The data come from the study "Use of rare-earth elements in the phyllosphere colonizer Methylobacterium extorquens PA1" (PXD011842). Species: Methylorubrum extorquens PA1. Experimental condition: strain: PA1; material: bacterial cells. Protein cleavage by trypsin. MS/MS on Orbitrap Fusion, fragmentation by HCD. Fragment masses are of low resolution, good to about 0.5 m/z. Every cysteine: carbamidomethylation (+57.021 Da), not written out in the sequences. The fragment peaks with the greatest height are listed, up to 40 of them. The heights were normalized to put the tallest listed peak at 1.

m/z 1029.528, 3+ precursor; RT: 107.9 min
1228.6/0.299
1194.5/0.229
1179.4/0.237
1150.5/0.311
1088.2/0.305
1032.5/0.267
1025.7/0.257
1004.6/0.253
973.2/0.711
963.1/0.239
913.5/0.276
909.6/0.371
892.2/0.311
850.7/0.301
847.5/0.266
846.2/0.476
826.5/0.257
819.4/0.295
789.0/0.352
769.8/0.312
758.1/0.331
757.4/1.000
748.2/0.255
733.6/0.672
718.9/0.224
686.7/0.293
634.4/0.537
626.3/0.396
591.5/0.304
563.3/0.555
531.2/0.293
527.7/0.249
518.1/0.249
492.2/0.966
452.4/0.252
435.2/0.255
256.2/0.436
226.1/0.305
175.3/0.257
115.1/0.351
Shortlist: {"GVVVTLDEGRSDPEASLTDLVSLVAAGMER": 0.90}
Modified residues: none | Intensity explained: 29% | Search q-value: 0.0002 | Neutral mass: 3085.562 Da
Peak labels:
- 175.3: y1+
- 256.2: b3+
- 435.2: y3+
- 492.2: y4+
- 563.3: y5+
- 634.4: y6+
- 733.6: y7+
- 1032.5: y10+
- 1228.6: b12+